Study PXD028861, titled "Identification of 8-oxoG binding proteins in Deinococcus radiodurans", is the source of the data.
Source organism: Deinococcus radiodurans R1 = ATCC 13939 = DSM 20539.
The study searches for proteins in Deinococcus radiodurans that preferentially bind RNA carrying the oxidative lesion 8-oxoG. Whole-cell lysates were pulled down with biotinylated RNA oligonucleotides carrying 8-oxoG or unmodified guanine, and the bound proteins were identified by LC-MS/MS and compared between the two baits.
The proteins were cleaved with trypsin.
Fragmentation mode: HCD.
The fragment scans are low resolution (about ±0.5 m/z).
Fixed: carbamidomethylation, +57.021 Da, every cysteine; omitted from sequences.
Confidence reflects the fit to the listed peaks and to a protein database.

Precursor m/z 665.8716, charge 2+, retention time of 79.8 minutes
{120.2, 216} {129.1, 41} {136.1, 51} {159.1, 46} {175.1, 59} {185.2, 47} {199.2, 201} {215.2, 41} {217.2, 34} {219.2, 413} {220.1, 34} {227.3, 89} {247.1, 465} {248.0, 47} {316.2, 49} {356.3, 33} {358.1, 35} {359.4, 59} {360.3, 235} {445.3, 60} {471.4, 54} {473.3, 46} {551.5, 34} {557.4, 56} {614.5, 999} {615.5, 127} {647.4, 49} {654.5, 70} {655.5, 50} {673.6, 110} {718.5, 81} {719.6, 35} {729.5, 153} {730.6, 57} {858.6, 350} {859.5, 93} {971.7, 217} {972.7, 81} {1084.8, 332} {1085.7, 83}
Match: FVLIEDPGTIAR - 0.99
Calculated monoisotopic mass: 1329.7293 Da | Cleavages seen: 7 of 11 | From protein: Nitroreductase domain-containing protein (DR_1271, Q9RUW0) | Species: Deinococcus radiodurans | Observed mass: 1329.729 Da | Order taken from the database: F1-V2, P7-T9, I10-A11
What each peak is:
y1: 175.1
a2: 219.2
b2: 247.1
y7-H2O 2+: 356.3
y3: 359.4
b3: 360.3
b4: 473.3
y6: 614.5
y6 M+1: 615.5
y7: 729.5
y7 M+1: 730.6
y8: 858.6
y8 M+1: 859.5
y9: 971.7
y10: 1084.8